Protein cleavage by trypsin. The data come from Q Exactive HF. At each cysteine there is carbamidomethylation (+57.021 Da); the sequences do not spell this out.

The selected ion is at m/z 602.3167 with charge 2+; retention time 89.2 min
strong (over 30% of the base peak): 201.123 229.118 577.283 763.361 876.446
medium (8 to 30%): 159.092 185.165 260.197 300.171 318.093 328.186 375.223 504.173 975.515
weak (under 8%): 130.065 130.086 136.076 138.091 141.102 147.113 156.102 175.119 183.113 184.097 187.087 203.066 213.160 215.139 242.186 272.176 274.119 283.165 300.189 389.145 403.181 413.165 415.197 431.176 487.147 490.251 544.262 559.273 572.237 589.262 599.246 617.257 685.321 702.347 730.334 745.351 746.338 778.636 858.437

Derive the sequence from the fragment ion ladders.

The precursor's neutral mass is 1202.619 Da, given m/z 602.3167 and charge 2+.

Start at 19.018 (water plus a proton) and follow the y series from the C-terminus:
y1 147.113: +128.095 = K
y2 260.197: +113.084 = L/I
y3 375.223: +115.026 = D
y4 490.251: +115.028 = D
y5 577.283: +87.032 = S
y6 763.361: +186.078 = W
y7 876.446: +113.085 = L/I
y8 975.515: +99.069 = V
Last y ion to whole peptide (MH+): 228.11 = a gap (could be D + L/I, or E + V, or M + P, in either order)

b series | from N-terminus | start H+ (1.007):
b2 229.118: +228.111 = a gap (could be D + L/I, or E + V, or M + P, in either order)
b3 328.186: +99.068 = V

Result: {228.111}VLWSDDLK, incomplete where a mass is shown. I and L are not distinguished.

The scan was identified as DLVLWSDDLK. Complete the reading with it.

- DL: calculated 228.111, observed 228.111
Its calculated mass is 1202.618 Da, and the precursor gives 1202.619.

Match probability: 0.99
Identified fragments:
m/z 130.086: y1-NH3+
m/z 147.113: y1+
m/z 159.092: imm(W)
m/z 185.165: LV-CO internal
m/z 201.123: a2+
m/z 203.066: SD internal
m/z 213.160: LV internal
m/z 229.118: b2+
m/z 242.186: y2-H2O+
m/z 260.197: y2+
m/z 272.176: LW-CO internal
m/z 274.119: WS internal
m/z 300.171: LW internal
m/z 300.189: a3+
m/z 318.093: SDD internal
m/z 328.186: b3+
m/z 375.223: y3+
m/z 389.145: WSD internal
m/z 431.176: SDDL internal
m/z 490.251: y4+
m/z 504.173: WSDD internal
m/z 559.273: y5-H2O+
m/z 577.283: y5+
m/z 745.351: y6-H2O+
m/z 746.338: y6-NH3+
m/z 763.361: y6+
m/z 858.437: y7-H2O+
m/z 876.446: y7+
m/z 975.515: y8+